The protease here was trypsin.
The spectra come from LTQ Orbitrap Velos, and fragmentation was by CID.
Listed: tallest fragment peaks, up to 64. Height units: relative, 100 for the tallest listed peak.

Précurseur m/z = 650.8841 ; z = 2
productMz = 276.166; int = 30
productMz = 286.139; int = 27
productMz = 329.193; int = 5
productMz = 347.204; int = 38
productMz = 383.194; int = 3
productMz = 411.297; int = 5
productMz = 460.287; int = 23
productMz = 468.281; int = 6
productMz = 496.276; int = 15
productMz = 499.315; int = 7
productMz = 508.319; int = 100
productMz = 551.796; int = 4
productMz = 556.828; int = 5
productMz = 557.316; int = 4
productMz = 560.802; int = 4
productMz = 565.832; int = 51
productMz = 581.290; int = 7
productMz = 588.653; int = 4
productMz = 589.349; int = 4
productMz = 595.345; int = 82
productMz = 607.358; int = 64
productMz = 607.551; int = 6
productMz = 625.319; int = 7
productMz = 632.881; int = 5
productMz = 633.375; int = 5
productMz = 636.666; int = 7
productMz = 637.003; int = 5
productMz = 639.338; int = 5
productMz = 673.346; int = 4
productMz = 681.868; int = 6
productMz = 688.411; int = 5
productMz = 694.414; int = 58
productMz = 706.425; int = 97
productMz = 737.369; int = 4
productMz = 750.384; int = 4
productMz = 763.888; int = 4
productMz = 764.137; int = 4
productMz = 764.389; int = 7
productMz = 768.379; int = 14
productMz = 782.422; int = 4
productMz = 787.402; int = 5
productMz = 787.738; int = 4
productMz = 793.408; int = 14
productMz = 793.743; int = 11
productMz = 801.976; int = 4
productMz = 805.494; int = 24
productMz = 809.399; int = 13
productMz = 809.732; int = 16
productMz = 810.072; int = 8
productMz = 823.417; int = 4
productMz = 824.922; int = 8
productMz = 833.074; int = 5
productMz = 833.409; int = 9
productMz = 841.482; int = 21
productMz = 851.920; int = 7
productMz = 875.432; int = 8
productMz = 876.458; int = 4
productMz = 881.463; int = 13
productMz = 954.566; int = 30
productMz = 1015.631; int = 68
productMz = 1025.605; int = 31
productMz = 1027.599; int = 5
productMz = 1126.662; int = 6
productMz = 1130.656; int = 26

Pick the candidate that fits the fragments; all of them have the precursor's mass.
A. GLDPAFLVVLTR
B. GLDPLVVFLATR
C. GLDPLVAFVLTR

Candidate B, GLDPLVVFLATR. b and y ions with a match: 9 for A, 19 for B and 13 for C.

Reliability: high, 99%
Fragment assignments: y2 (276.166) | b3 (286.139) | y3-H2O (329.193) | y3 (347.204) | b4 (383.194) | y4 (460.287) | a5 (468.281) | b5 (496.276) | y9-H2O++ (499.315) | y9++ (508.319) | y10-H2O++ (556.828) | y10-NH3++ (557.316) | y10++ (565.832) | y5-H2O (589.349) | b6 (595.345) | y5 (607.358) | y6-H2O (688.411) | b7 (694.414) | y6 (706.425) | y7 (805.494) | b8 (841.482) | b9 (954.566) | y9 (1015.631) | b10 (1025.605) | b11 (1126.662) | y10 (1130.656)